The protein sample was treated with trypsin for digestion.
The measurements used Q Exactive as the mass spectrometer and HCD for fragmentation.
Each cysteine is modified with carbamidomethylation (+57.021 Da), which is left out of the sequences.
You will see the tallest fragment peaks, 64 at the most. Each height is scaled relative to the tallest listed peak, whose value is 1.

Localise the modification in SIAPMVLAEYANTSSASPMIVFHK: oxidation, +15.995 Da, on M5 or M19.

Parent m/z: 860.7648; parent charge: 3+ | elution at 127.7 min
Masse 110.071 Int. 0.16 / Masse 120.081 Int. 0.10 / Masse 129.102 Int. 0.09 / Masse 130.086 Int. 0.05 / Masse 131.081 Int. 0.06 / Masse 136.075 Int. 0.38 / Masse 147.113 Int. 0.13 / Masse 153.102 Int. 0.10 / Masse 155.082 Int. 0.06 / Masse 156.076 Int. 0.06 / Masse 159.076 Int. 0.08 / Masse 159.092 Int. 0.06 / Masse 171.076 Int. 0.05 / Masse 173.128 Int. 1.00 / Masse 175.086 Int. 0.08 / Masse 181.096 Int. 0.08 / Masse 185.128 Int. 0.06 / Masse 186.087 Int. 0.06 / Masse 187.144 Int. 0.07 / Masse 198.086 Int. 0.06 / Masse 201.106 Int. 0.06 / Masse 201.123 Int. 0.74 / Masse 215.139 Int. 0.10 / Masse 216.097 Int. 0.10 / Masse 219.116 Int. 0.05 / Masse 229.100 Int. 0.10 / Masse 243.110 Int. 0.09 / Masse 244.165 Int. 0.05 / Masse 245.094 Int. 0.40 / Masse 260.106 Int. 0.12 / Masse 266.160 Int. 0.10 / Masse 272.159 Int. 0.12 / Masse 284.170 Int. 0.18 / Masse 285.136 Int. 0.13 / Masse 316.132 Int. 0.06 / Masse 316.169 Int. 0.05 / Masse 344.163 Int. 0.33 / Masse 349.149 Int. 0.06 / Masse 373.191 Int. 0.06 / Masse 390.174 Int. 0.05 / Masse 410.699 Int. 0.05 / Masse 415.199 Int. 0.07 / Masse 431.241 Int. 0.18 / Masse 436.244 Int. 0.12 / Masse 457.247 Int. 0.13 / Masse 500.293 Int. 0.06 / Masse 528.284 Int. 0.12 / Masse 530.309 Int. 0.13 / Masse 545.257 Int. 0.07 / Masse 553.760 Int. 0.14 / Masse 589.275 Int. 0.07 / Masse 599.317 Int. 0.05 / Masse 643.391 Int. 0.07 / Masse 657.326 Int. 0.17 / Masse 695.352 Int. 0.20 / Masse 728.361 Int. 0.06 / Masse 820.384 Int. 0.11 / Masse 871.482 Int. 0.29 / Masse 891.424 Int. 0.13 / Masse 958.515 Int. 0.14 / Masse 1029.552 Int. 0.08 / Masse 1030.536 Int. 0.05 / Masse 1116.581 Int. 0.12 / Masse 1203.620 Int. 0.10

The assignment to M5 agrees with y7 at 871.482, y16^2 at 891.424 and y8 at 958.515, while the assignment to M19 does not. Position of the modification: M5. Written out: SIAPM(ox)VLAEYANTSSASPMIVFHK.

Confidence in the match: 99%
Fragment ions:
ion	m/z
immonium H	110.071
immonium F	120.081
y1-H2O	129.102
y1-NH3	130.086
internal SA-CO	131.081
immonium Y	136.075
y1	147.113
internal SA	159.076
a2	173.128
internal IA	185.128
internal AN	186.087
internal NT-H2O	198.086
internal PM-CO	201.106
b2	201.123
internal NT	216.097
internal PM	229.100
a3	244.165
internal PM(ox)	245.094
y2-H2O	266.160
b3	272.159
y2	284.170
internal FH	285.136
internal APM(ox)	316.132
internal PM(ox)V	344.163
internal YAN	349.149
internal APM(ox)V	415.199
y3	431.241
y7^2	436.244
internal PM(ox)VL	457.247
internal PM(ox)VLA	528.284
y4	530.309
y5	643.391
internal PM(ox)VLAE	657.326
y7	871.482
y16^2	891.424
y8	958.515
y9	1029.552
y10	1116.581
y11	1203.620